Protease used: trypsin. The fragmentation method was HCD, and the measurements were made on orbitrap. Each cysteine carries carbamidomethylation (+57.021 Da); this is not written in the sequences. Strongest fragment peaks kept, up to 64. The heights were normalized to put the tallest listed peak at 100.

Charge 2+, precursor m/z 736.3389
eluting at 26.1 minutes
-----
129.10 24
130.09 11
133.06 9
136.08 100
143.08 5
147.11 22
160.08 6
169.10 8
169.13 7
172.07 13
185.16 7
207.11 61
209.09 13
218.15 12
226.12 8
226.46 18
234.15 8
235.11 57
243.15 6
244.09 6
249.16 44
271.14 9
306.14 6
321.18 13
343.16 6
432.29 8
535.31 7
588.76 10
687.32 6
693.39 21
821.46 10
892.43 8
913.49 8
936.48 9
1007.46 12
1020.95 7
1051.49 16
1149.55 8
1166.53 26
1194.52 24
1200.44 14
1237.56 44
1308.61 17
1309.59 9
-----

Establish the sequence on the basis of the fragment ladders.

The precursor at m/z 736.3389, charge 2+, has a neutral mass of 1470.663 Da.

Reading the y ions from the C-terminus, with water plus a proton (19.018) as the start:
y1 147.11: +128.09 = K
y2 218.15: +71.04 = A
y4 432.29: +214.14 = a gap that could be L/I + T
y6 693.39: +261.10 = a gap that could be F + N
y7 821.46: +128.07 = Q
y8 936.48: +115.02 = D
y9 1051.49: +115.01 = D
y10 1166.53: +115.04 = D
y11 1237.56: +71.03 = A
y12 1308.61: +71.05 = A
End of the y ladder to MH+: 163.06 = Y

b series, N-terminal residue first, counted from a proton (1.007):
b2 235.11: +234.10 = a gap that could be A + Y, or F + S, or H + P
b3 306.14: +71.03 = A

So far the sequence reads YAADDDQ<261.10><214.14>AK, with masses in place of the unread parts.

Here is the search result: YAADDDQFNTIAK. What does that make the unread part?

261.10 Da is FN, whose residues add up to 261.111.
214.14 Da is TI, whose residues add up to 214.132.
Its calculated mass is 1470.663 Da, and the precursor gives 1470.663.

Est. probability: 99%
Marked peaks:
mz,ion
147.11,y1 +K
218.15,y2 +A
432.29,y4 +TI
693.39,y6 +FN
821.46,y7 +Q
936.48,y8 +D
1051.49,y9 +D
1166.53,y10 +D
1237.56,y11 +A
1308.61,y12 +A
235.11,b2 +YA
306.14,b3 +A
129.10,y1-H2O
130.09,y1-NH3
207.11,a2
143.08,internal AA
244.09,internal DQ
136.08,imm(Y)